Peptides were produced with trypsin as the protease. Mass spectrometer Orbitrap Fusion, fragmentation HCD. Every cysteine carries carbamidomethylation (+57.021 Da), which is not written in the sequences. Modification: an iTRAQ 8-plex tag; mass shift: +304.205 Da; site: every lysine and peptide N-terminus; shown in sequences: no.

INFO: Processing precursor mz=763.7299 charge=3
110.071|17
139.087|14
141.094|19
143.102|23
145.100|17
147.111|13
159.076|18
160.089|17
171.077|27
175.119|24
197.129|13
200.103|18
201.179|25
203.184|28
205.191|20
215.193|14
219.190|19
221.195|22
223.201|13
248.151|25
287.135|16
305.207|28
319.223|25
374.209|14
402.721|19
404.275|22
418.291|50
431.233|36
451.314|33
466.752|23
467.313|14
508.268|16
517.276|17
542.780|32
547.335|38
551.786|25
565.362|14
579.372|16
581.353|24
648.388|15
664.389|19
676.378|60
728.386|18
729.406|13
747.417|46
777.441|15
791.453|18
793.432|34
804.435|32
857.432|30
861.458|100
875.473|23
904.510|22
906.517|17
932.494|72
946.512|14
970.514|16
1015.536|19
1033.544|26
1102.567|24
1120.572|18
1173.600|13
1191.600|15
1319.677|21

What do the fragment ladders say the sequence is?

The precursor, m/z 763.7299 with charge state 3+, has neutral mass 2288.168 Da.

y series, C-terminal end first, starting from the mass of water plus a proton (19.018):
y1 451.314: +432.296 = K(+304.21)
y2 565.362: +114.048 = N
y3 728.386: +163.024 = M(+31.99)
y4 857.432: +129.046 = E
y5 970.514: +113.082 = L/I
Subtracting the last y ion from MH+: 1318.66 = a gap, left open

Starting from a proton (1.007), the b series reads from the N-terminus:
b1 418.291: +417.284 = L/I with the terminal +304.21
b2 547.335: +129.044 = E
b3 676.378: +129.043 = E
b4 747.417: +71.039 = A
b5 804.435: +57.018 = G
b6 861.458: +57.023 = G
b7 932.494: +71.036 = A
b8 1033.544: +101.050 = T
b9 1120.572: +87.028 = S
b10 1191.600: +71.028 = A
b11 1319.677: +128.077 = Q

The peptide assignment is LEEAGGATSAQIEM(+31.99)NK, for which the calculated mass is 2288.178 Da. The mass differences alone cannot distinguish L from I.

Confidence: 0.90
Peak annotations: internal SA = 159.08, internal AQ = 200.10, internal SAQ = 287.14, b_1+ = 418.29, y_1+ = 451.31, b_2+ = 547.34, y_2+ = 565.36, a_3+ = 648.39, b_3+ = 676.38, y_3+ = 728.39, b_4-H2O+ = 729.41, b_4+ = 747.42, b_5+ = 804.44, y_4+ = 857.43, b_6+ = 861.46, b_7+ = 932.49, y_5+ = 970.51, b_8-H2O+ = 1015.54, b_8+ = 1033.54, b_9-H2O+ = 1102.57, b_9+ = 1120.57, b_10-H2O+ = 1173.60, b_10+ = 1191.60, b_11+ = 1319.68